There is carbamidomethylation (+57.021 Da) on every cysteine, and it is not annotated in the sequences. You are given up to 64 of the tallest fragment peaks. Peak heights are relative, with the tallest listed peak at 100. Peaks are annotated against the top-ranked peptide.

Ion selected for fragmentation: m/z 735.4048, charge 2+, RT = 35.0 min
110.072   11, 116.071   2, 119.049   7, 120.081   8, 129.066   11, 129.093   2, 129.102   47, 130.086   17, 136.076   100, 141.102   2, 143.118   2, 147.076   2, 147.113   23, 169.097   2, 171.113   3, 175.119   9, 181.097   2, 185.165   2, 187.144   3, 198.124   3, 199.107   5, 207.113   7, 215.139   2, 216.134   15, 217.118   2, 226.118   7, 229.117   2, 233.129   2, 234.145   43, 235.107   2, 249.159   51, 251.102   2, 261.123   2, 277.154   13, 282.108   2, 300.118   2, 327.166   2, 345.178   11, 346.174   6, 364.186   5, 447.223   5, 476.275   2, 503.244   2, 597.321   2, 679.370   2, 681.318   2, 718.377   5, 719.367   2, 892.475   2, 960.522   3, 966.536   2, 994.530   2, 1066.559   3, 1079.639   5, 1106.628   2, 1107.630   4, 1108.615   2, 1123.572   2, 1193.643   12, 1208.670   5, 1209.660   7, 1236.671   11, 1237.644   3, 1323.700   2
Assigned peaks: 129.102 y1-H2O+, 130.086 y1-NH3+, 136.076 immonium Y, 147.113 y1+, 187.144 internal TI-CO, 215.139 internal TI, 216.134 y2-H2O+, 217.118 y2-NH3+, 233.129 internal PY-CO, 234.145 y2+, 249.159 a2+, 251.102 internal YS, 261.123 internal PY, 277.154 b2+, 345.178 y3-H2O+, 346.174 b3-H2O+, 364.186 b3+, 447.223 b4-H2O+, 476.275 y4+, 597.321 y10++, 718.377 y6-H2O+, 719.367 y6-NH3+, 892.475 y7+, 966.536 a8+, 994.530 b8+, 1106.628 y9+, 1107.630 b9+, 1193.643 y10+, 1208.670 a10+, 1236.671 b10+, 1323.700 b11+
ID: LYSTIRPYLESK
Chance of being right: 99%
Runners-up: nothing close
Mods: none; Elemental formula: C68H108N16O20; Mass error: +1.7 ppm; Intensity explained: 76%; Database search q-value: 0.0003; Source protein: RRP12-like protein (RRP12, Q5JTH9); Location: 772-783; Species: Homo sapiens; Stretches of unproven order: L1-Y2, T4-I5, R6-Y8

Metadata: Species of origin: Homo sapiens. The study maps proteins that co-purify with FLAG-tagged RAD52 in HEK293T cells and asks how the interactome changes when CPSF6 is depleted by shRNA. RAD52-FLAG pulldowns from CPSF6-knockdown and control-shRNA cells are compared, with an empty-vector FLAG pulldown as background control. Experimental condition: strain: HEK293T; material: cells; genotype: control shRNA; treatment: RAD52-FLAG bait; extract: anti-FLAG immunoprecipitation. The sample was digested using trypsin. The instrument was Q Exactive, and the fragmentation method was HCD.